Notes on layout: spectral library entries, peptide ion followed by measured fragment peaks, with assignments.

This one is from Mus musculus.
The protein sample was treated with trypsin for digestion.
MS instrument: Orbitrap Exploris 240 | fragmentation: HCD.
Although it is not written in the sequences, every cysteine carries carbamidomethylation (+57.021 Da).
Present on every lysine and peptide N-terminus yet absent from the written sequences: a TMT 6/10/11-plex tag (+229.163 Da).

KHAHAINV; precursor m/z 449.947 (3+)
```text
110.071   46% = Imm-H
118.086   5% = y1
120.081   16%
157.133   6%
173.092   7%
175.119   6%
176.107   6%
198.076   9%
213.636   8%
215.102   10% = y2-17
221.128   4%
230.170   22% = cleaved tag
232.129   9% = y2
296.869   8%
301.866   5%
302.201   87%
311.532   43%
325.880   4%
335.212   18%
348.750   7%
362.747   20% = b2^2
363.575   9%
371.260   5%
376.275   11%
384.268   13%
398.265   46% = b3^2
411.248   9%
452.797   38%
466.293   7%
466.795   100% = b4^2
473.328   9%
488.316   22%
502.313   58% = b5^2
544.858   5%
558.856   6% = b6^2
579.289   5%
615.875   5% = b7^2
616.370   16%
650.326   9%
795.523   7% = b3
```
Estimated probability: 99%

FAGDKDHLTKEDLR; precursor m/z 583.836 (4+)
```text
110.071   7% = Imm-H
158.136   4%
159.133   5%
175.119   21% = y1
176.159   4%
188.159   3%
230.170   20% = cleaved tag
271.176   4% = y2-17
288.202   100% = y2
377.238   5% = b1
512.036   4%
512.287   4%
546.305   4%
546.807   36% = b6^2
571.672   4% = y10^3
579.581   3% = p-17^4
615.337   7% = b7^2
620.323   14% = b4
620.863   19% = y8^2
644.036   5% = b11^3
658.383   4%
676.376   4%
682.047   6%
682.379   68% = b12^3
701.721   5%
703.380   4% = internal TKED
713.407   5%
719.730   6%
725.402   20%
725.736   37%
778.441   4%
908.482   3%
934.482   5%
935.486   10%
944.003   15%
944.503   26%
953.523   8%
1000.527   5%
1008.535   7%
1009.537   8%
```
Estimated probability: 99%

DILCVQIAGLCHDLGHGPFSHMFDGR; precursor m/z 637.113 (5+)
```text
110.071   51% = Imm-H
120.081   68% = Imm-F
133.043   73% = Imm-C(cam)
159.091   82%
175.119   21% = y1
230.170   37% = cleaved tag
232.140   73% = y2
237.168   18%
242.150   18% = internal QI
274.187   20%
276.166   26%
345.197   23% = b1
376.275   84%
377.238   17%
458.280   68% = b2
473.328   83%
494.236   18% = y4
507.315   42%
543.334   28%
571.365   100% = b3
575.757   20% = y10^2
625.275   28% = y5
640.386   60%
656.417   16%
701.357   57%
704.316   17% = y19^3
704.649   26% = y19^3+i
718.411   37%
731.394   95% = b4
762.334   21% = y6
765.400   32%
830.468   24% = b5
849.368   19% = y7
855.883   20%
858.476   96%
924.018   24%
957.544   56%
1093.485   25% = y9
1117.673   16%
1150.510   34% = y10
```
Estimated probability: 99%

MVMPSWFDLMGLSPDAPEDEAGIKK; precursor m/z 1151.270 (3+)
```text
110.071   22%
120.080   33% = Imm-F
136.076   22%
138.055   53%
159.091   47% = Imm-W
204.086   34%
227.596   24%
230.169   80% = cleaved tag
361.211   24% = b1
376.275   43% = y1
460.279   54% = b2
472.236   18%
525.960   18%
552.361   37% = y6^2
591.317   100% = b3
722.923   30% = y9^2
733.532   22% = y2
758.442   31% = y10^2
775.402   23% = b5
832.013   17%
864.482   34% = y12^2
877.794   19%
908.495   22%
915.990   21%
953.305   19%
961.479   27% = b6
974.672   18% = y5
974.935   17%
1018.109   16%
1032.635   31%
1081.365   20%
1133.549   18%
1223.578   46% = b8
1336.657   25% = b9
1444.840   21% = y9
1445.850   25% = y9+i
1524.725   17% = b11
1815.988   17%
3206.981   17%
3348.200   17%
```
Estimated probability: 99%